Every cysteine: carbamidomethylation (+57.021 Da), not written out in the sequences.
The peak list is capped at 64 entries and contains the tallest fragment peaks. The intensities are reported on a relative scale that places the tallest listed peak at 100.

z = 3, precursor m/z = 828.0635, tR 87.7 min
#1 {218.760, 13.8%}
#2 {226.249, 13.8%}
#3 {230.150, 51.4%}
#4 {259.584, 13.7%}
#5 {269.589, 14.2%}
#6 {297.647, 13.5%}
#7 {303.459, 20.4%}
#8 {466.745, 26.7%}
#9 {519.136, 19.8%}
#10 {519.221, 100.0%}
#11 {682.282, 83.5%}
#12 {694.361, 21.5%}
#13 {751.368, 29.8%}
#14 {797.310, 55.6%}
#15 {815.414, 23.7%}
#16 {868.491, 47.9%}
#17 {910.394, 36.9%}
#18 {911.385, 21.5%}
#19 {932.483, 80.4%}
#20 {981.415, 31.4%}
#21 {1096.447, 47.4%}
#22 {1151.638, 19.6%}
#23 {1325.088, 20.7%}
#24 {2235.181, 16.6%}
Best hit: TKENVDKLSEELDALDYPCDK
Chance of being right: 90%
Modifications: only the fixed ones
Molecular formula: C105H168N26O41S
Monoisotopic mass: 2481.1581 Da
Mass error: +4.3 ppm
Explained intensity: 52%
Bond coverage: 8 of 20
Order taken from the database: T1-K2, E3-K7, L8-L12, P18-K21
Peaks accounted for:
#1 {218.760, 13.8%} (?)
#2 {226.249, 13.8%} (?)
#3 {230.150, 51.4%} (b2)
#4 {259.584, 13.7%} (?)
#5 {269.589, 14.2%} (?)
#6 {297.647, 13.5%} (?)
#7 {303.459, 20.4%} (?)
#8 {466.745, 26.7%} (?)
#9 {519.136, 19.8%} (?)
#10 {519.221, 100.0%} (y4)
#11 {682.282, 83.5%} (y5)
#12 {694.361, 21.5%} (?)
#13 {751.368, 29.8%} (b13++)
#14 {797.310, 55.6%} (y6)
#15 {815.414, 23.7%} (b7)
#16 {868.491, 47.9%} (?)
#17 {910.394, 36.9%} (y7)
#18 {911.385, 21.5%} (?)
#19 {932.483, 80.4%} (?)
#20 {981.415, 31.4%} (?)
#21 {1096.447, 47.4%} (y9)
#22 {1151.638, 19.6%} (?)
#23 {1325.088, 20.7%} (?)
#24 {2235.181, 16.6%} (?)

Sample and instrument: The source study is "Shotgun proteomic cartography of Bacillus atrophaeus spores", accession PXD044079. The sample was sourced from Bacillus atrophaeus ATCC 9372. Recorded for this sample: strain: ATCC 9372; material: spores; extract: SDS-PAGE single band, trypsin digest. The proteins had been digested by trypsin. Spectra were acquired on Q Exactive HF.